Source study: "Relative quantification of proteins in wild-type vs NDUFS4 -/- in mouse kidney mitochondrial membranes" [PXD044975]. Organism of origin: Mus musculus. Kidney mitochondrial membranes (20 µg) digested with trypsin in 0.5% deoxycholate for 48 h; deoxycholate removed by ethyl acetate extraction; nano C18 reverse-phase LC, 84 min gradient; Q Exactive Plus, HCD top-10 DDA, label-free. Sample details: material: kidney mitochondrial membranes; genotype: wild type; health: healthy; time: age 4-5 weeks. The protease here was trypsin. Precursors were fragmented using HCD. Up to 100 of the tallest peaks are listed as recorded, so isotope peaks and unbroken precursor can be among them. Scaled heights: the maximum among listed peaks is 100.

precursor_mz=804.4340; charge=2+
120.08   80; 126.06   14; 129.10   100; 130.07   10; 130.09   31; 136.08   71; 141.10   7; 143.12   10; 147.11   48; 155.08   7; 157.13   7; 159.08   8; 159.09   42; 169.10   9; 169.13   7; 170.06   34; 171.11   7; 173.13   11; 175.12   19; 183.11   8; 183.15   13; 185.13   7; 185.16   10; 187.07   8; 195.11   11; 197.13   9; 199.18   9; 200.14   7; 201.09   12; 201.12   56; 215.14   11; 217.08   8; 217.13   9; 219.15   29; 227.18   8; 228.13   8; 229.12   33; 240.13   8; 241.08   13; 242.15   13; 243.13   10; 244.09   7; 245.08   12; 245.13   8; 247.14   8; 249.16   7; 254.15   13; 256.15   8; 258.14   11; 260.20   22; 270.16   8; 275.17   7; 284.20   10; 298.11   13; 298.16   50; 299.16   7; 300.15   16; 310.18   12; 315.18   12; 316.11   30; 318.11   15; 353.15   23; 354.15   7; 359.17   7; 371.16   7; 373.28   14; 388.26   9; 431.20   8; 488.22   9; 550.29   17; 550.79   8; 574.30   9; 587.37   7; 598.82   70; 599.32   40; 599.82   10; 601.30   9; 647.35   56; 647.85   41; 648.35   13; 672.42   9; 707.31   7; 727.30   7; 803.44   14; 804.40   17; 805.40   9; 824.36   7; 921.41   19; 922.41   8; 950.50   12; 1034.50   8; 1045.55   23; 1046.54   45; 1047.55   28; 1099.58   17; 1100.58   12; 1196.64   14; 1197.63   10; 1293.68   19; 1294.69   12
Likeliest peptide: WKPPPWNDVDILK (secure)
Mods: none
Elemental formula: C78H114N18O19
Calculated mass: 1606.8508 Da
Mass error: +1.7 ppm
Bonds covered: 7 of 12
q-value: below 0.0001
From protein: NADH dehydrogenase [ubiquinone] iron-sulfur protein 2, mitochondrial (Ndufs2, Q91WD5)
Observed mass: 1606.853 Da
Stretches of unproven order: W1-K2, P5-D8, V9-D10
Annotated peaks: 129.10 y1-H2O | 130.09 y1-NH3 | 147.11 y1 | 159.09 imm. W | 260.20 y2 | 298.16 b2-NH3 | 315.18 b2 | 373.28 y3 | 550.29 y9^2+ | 550.79 y9^2+ 13C | 587.37 y5 | 598.82 y10^2+ | 599.32 y10^2+ 13C | 599.82 y10^2+ 13C2 | 647.35 y11^2+ | 647.85 y11^2+ 13C | 648.35 y11^2+ 13C2 | 707.31 PPPWND internal | 727.30 PWNDVD internal | 1099.58 y9 | 1100.58 y9 13C | 1196.64 y10 | 1197.63 y10 13C | 1293.68 y11 | 1294.69 y11 13C